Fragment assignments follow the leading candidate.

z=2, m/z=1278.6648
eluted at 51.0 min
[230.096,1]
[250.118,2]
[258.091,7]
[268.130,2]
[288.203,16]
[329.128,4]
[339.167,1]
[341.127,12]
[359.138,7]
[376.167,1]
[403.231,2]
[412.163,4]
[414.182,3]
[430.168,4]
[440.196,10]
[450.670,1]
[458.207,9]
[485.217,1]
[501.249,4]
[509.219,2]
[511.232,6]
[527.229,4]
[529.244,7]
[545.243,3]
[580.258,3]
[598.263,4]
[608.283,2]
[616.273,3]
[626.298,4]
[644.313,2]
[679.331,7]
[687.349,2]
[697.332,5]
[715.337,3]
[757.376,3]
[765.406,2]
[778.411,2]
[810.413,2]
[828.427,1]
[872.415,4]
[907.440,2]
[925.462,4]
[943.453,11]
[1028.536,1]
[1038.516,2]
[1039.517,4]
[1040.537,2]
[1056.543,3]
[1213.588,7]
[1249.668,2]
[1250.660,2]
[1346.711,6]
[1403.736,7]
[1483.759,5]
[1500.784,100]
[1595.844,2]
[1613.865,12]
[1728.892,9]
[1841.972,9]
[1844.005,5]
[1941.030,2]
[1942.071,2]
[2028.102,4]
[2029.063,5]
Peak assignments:
288.203: y2
403.231: y3
679.331: y5
778.411: y6
925.462: y7
1039.517: y8
1249.668: y10
1346.711: y11
1403.736: y12
1500.784: y13
1613.865: y14
1728.892: y15
1841.972: y16
1941.030: y17
2028.102: y18
329.128: b3
430.168: b4
529.244: b5
616.273: b6
715.337: b7
828.427: b8
943.453: b9
1056.543: b10
1483.759: y13-NH3
1595.844: y14-H2O
412.163: b4-H2O
511.232: b5-H2O
598.263: b6-H2O
697.332: b7-H2O
810.413: b8-H2O
1038.516: b10-H2O
501.249: a5
687.349: a7
230.096: int(PC(cam)-CO)
258.091: int(PC(cam))
341.127: int(PC(cam)T-H2O)
359.138: int(PC(cam)T)
458.207: int(PC(cam)TV)
Sequence: APC(cam)TVSVLDIPGPPINFVFEDIR
Probability correct: 99%
Alternatives: none found
Mods: carbamidomethylation on C3
Formula: C117H182N28O34S
Calculated mass: 2555.3094 Da
Intensity explained: 79%
Backbone bonds with an ion: 17 of 22
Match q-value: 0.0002

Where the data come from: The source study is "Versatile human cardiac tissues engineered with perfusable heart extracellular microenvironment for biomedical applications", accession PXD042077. Material from Sus scrofa domesticus was analysed. Recorded for this sample: material: decellularized heart extracellular matrix hydrogel. For digestion, trypsin was used. Note that the data were acquired on Q Exactive HF with HCD fragmentation.